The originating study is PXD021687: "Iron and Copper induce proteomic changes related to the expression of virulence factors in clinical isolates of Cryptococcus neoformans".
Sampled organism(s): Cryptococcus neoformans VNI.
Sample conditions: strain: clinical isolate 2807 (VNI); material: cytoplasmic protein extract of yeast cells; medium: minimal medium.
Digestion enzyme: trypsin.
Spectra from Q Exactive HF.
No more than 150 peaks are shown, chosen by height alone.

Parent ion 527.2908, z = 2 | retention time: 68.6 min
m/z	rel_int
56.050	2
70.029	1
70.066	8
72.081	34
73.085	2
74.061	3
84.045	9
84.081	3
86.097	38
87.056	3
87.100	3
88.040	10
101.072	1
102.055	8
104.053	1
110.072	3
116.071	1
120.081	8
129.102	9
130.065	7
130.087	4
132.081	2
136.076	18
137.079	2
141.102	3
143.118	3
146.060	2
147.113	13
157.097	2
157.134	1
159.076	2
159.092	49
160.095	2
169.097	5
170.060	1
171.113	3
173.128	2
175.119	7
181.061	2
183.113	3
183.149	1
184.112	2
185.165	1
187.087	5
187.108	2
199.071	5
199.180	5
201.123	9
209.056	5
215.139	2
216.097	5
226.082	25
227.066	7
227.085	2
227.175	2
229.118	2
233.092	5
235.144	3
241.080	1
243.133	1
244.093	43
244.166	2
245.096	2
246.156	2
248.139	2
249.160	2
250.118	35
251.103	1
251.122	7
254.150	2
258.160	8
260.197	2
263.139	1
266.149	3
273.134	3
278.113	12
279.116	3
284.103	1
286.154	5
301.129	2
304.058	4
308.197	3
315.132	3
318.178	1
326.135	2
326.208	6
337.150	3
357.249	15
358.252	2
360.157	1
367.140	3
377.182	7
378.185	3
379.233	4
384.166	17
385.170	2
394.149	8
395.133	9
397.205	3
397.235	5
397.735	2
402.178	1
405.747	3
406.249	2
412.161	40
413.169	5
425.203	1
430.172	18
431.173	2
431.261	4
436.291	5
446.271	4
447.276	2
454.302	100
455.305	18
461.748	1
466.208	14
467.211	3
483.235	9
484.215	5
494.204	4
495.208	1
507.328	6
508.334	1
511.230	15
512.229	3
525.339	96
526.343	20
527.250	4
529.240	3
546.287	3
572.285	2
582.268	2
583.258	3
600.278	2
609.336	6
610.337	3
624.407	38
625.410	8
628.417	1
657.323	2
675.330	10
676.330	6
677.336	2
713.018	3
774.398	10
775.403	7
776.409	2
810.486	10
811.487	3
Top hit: ENWVAPPLK - 99%
PTMs: none
Calculated monoisotopic mass: 1052.5655 Da
Bond coverage: 7 of 8
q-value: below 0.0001
Source protein: dihydroxy-acid dehydratase (CNAG_05497, J9VWV5)
Position in protein: 564-572
Fragment matches:
| m/z | ion |
|---|---|
| 70.07 | Imm-P |
| 72.08 | Imm-V |
| 73.09 | Imm-V 13C |
| 84.05 | Imm-E-H2O |
| 84.08 | Imm-K-NH3 |
| 86.10 | Imm-L/I |
| 87.06 | Imm-N |
| 87.10 | Imm-L/I 13C |
| 102.06 | a1 |
| 129.10 | y1-H2O |
| 130.09 | y1-NH3 |
| 141.10 | int. AP-CO |
| 143.12 | int. VA-CO |
| 147.11 | y1 |
| 159.09 | Imm-W |
| 160.10 | Imm-W 13C |
| 169.10 | int. AP |
| 171.11 | int. VA |
| 216.10 | a2 |
| 226.08 | b2-H2O |
| 227.07 | b2-NH3 |
| 227.09 | b2-H2O 13C |
| 244.09 | b2 |
| 245.10 | b2 13C |
| 258.16 | int. WV-CO |
| 260.20 | y2 |
| 266.15 | int. APP |
| 273.13 | int. NW-CO |
| 286.15 | int. WV |
| 301.13 | int. NW |
| 308.20 | int. PPL |
| 357.25 | y3 |
| 358.25 | y3 13C |
| 379.23 | int. APPL |
| 397.24 | y7-NH3 2+ |
| 397.74 | y7-NH3 2+ 13C |
| 402.18 | a3 |
| 405.75 | y7 2+ |
| 406.25 | y7 2+ 13C |
| 412.16 | b3-H2O |
| 430.17 | b3 |
| 431.17 | b3 13C |
| 436.29 | y4-H2O |
| 454.30 | y4 |
| 455.31 | y4 13C |
| 511.23 | b4-H2O |
| 512.23 | b4-H2O 13C |
| 525.34 | y5 |
| 526.34 | y5 13C |
| 529.24 | b4 |
| 572.29 | a5 |
| 582.27 | b5-H2O |
| 600.28 | b5 |
| 624.41 | y6 |
| 625.41 | y6 13C |
| 810.49 | y7 |
| 811.49 | y7 13C |